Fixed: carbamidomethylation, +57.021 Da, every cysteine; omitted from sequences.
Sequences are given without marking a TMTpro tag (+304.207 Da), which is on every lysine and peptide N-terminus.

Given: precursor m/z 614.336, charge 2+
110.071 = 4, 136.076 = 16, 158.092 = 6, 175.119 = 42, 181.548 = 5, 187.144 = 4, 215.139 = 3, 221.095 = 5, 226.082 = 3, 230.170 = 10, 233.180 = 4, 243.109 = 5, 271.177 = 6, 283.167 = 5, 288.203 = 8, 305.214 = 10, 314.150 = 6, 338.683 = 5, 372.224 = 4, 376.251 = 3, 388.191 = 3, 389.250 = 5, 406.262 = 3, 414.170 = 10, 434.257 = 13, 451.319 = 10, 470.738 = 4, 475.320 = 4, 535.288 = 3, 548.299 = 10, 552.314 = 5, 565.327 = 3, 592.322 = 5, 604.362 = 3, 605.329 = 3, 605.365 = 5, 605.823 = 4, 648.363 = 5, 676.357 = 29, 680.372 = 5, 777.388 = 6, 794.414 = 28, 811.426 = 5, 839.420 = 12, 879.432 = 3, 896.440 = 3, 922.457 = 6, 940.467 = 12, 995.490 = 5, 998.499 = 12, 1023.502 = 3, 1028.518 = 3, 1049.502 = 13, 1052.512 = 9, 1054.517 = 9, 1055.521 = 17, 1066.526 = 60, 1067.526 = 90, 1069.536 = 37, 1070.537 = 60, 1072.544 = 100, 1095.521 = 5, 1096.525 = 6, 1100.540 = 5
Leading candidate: ENQYTLR
Posterior probability: 99%
Calculated monoisotopic mass: 1226.6580 Da; Matched intensity: 31%; Bond coverage: 6 of 6; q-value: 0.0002; Observed mass: 1226.657 Da; Order taken from the database: none
Fragment matches: 175.119 -> y1; 676.357 -> b3; 794.414 -> y6; 136.076 -> immonium Y; 434.257 -> b1; 839.420 -> b4; 940.467 -> b5; 548.299 -> b2; 305.214 -> cleaved tag; 288.203 -> y2; 777.388 -> y6-NH3; 158.092 -> y1-NH3; 271.177 -> y2-NH3; 922.457 -> b5-H2O; 648.363 -> a3; 552.314 -> y4; 389.250 -> y3; 811.426 -> a4; 680.372 -> y5; 372.224 -> y3-NH3; 605.823 -> prec-NH3^2; 605.329 -> prec-H2O^2; 406.262 -> a1; 535.288 -> y4-NH3

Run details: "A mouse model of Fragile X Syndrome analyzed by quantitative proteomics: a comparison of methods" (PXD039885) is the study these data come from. The sample was taken from Mus musculus. Cryopulverized cerebellum lysed by sonication, DTT/CAA, SP3 cleanup and on-bead Trypsin/LysC digestion; TMTpro labeling and high pH reverse phase fractionation; EASY-nLC 1200, 50 cm EASY-Spray column, Orbitrap Eclipse with MS2, SPS-MS3 or RTS-MS3 acquisition. Experimental condition: material: cerebellum; tmt mix: wild type and Fmr1 knockout. Digested with trypsin. MS instrument: Orbitrap Eclipse | fragmentation: HCD.